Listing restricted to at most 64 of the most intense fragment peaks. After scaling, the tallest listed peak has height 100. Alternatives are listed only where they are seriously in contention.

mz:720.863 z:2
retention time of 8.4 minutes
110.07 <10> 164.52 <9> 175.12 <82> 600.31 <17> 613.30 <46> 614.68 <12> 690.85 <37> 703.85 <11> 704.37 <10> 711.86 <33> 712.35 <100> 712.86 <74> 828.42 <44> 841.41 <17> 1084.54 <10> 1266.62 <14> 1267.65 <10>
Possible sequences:
1. RAEKDLDEATHR - 0.90
Molecular formula: C58H97N21O22 | Backbone bonds with an ion: 4 of 11 | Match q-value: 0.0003 | Protein: Ribosome-recycling factor (frr, Q0RDQ6) | Organism: Frankia alni | Order not fixed by the main ion series: R1-E3, K4-D5, L6-D7, E8-H11
Matched peaks: y1 at 175.12, y5 at 613.30, y7 at 841.41, y9 at 1084.54, b5 at 600.31, b7 at 828.42, b11 at 1266.62, precursor-H2O++ at 711.86, precursor-NH3++ at 712.35, imm H at 110.07

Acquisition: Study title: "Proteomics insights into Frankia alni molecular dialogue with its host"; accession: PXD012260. The sample was obtained from Frankia alni ACN14a. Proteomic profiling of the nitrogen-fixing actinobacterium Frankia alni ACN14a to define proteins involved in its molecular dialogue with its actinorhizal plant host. The sample: strain: ACN14a. Enzyme: trypsin. Measurements were performed with Q Exactive as the instrument.